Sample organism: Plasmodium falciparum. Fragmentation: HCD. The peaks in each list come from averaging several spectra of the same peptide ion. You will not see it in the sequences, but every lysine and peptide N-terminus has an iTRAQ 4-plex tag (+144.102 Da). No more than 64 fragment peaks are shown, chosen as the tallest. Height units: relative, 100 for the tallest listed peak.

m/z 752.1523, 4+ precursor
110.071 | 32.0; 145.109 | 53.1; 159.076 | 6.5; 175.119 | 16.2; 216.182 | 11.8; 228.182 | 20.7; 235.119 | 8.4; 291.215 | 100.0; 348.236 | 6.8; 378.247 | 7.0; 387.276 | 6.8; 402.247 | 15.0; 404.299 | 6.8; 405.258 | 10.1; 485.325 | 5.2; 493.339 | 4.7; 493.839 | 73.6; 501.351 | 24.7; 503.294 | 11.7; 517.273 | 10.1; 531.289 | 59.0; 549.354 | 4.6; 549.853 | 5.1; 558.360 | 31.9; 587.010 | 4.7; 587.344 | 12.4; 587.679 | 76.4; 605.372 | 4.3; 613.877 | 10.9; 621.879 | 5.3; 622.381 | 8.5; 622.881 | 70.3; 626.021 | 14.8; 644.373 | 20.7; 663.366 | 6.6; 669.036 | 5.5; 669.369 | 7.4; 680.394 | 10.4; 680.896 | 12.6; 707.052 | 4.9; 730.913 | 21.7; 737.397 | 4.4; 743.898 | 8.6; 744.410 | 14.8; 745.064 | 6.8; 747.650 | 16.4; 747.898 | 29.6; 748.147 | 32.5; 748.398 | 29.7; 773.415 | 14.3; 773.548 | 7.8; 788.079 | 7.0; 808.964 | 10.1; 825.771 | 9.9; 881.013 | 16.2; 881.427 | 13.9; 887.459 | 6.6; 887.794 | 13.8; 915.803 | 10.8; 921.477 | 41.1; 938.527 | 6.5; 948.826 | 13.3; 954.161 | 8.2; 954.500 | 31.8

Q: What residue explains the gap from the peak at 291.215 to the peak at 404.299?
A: The difference is 113.084, which corresponds to leucine or isoleucine (L/I), residue mass 113.084.

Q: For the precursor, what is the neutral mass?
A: M = (m/z − 1.00728) × 4 = 3004.580 Da.

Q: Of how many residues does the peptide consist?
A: The peptide has 21 residues.

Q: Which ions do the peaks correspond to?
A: y1 +K at 291.215, y2 +I at 404.299, y3 +P at 501.351, y4 +K at 773.548, y4^2 at 387.276, y6^2 +GR at 493.839, y7^2 +E at 558.360, y8^2 +E at 622.881, y9^2 +D at 680.394, y11^2 +KE at 881.013, y11^3 at 587.679, y12^2 +D at 938.527, y12^3 at 626.021, y13^3 +E at 669.036, y14^3 +N at 707.052, y15^3 +N at 745.064, y16^3 +E at 788.079, y17^3 +I at 825.771, y19^3 +GE at 887.794, y20^3 +T at 921.477, b3 +VTG at 402.247, b4 +E at 531.289, b5 +I at 644.373, b6 +E at 773.415, b7 +N at 887.459, b13^2 at 881.427, y6-NH3^2 at 485.325, y7-H2O^2 at 549.354, y8-H2O^2 at 613.877, a1 at 216.182, a4 at 503.294, precursor-H2O^4 at 747.650, precursor-NH3^4 at 747.898, internal-TG at 159.076, internal-EDK at 517.273, intact tag at 145.109, y7-H2O^2 M+1 at 549.853, y13^3 M+1 at 669.369, y9^2 M+1 at 680.896, precursor-NH3^4 M+1 at 748.147, precursor-NH3^4 M+2 at 748.398

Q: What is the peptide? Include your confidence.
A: VTGEIENNEDKEDEEGRKPIK (99%)

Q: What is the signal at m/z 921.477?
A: That peak, m/z 921.477, is y20^3: the last 20 residues (TGEIENNEDKEDEEGRKPIK), charge 3+.

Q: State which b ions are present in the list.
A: b3, b4, b5, b6, b7 and b13.

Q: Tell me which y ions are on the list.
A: y1, y2, y3, y4, y6, y7, y8, y9, y11, y12, y13, y14, y15, y16, y17, y19 and y20.